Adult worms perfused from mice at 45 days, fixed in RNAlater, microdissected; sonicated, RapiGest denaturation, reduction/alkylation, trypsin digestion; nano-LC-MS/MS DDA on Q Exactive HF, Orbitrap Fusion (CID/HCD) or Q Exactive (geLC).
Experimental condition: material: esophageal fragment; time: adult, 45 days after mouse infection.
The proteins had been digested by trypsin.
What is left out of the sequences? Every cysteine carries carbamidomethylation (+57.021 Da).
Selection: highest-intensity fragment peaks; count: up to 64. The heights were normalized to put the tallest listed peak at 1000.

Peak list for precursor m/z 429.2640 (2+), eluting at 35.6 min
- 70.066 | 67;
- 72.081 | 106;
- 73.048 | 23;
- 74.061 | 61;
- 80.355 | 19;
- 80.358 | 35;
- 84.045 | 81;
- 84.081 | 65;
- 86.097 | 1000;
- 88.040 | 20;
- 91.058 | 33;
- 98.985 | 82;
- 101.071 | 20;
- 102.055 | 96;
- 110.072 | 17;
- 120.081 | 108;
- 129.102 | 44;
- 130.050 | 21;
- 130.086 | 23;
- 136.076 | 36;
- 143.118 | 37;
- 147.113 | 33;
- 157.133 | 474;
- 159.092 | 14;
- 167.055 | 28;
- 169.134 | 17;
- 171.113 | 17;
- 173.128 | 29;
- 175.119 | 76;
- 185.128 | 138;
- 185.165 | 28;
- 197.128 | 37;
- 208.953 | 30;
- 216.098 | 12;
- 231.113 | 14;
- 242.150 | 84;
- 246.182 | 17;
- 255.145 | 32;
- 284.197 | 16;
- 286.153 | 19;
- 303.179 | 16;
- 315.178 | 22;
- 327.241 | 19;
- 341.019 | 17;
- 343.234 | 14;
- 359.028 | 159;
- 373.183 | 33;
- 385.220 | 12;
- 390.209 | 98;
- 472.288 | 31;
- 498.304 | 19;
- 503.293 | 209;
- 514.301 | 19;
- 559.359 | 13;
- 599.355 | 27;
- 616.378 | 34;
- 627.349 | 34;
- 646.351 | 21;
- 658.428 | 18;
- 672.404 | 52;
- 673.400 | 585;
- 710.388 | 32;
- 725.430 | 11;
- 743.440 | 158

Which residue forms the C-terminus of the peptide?
It is arginine (R).

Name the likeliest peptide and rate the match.
AIGLISQR
Probability: 0.99

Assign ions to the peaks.
immonium L/I at 86.097, y6 at 673.400, a2 at 157.133, y4 at 503.293, b2 at 185.128, y3 at 390.209, b3 at 242.150, immonium Q-17 at 84.045, y1 at 175.119, int IG-28 at 143.118, y5 at 616.378, y3-17 at 373.183, y5-17 at 599.355, immonium Q at 101.071, y2-17 at 286.153, int IG at 171.113, int IGL at 284.197, y2 at 303.179, int SQ at 216.098